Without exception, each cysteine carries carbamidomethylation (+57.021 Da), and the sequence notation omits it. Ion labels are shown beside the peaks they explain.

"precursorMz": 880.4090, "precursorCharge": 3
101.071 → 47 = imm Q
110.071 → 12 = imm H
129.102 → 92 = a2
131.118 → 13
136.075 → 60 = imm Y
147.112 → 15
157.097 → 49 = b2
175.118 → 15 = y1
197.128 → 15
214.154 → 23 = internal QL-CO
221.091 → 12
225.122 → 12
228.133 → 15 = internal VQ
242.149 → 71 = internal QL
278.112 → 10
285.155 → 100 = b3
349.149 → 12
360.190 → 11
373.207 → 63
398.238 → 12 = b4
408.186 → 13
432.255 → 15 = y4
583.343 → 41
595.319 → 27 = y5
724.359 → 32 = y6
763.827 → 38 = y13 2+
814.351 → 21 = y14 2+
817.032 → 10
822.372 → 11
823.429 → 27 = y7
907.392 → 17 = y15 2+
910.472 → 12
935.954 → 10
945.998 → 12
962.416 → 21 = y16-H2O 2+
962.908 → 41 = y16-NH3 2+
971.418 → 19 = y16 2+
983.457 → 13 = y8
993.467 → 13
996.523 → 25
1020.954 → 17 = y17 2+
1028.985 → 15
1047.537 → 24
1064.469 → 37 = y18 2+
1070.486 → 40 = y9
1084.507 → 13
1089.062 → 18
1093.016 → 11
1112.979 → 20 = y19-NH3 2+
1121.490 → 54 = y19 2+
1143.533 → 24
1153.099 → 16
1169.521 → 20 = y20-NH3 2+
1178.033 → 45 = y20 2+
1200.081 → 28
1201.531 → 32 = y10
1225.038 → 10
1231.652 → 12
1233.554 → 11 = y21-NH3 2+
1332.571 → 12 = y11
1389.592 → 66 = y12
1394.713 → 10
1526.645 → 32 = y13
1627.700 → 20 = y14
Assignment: GVQLNSVQWTHGMMSCVEYTGVR
Certainty: very high, 99%
Calculated mass: 2638.2090 Da; Mass error: -1.5 ppm; Cleavages seen: 19 of 22; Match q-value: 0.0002; Residues the ladder does not order: G1-V2, T20-V22

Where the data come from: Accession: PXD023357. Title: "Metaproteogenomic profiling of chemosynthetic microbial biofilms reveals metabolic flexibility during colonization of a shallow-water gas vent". Conditions of this sample: organism: microbial mat metagenome (Epsilon- and Gammaproteobacteria); material: filamentous microbial biofilm; setting: shallow-water marine gas vent, about 3 m depth; extract: total protein, Laemmli buffer and urea, in-gel trypsin digest; method: label-free nanoLC-MS/MS, C18, Q Exactive HF, data-dependent acquisition. Digestion of the proteins employed trypsin.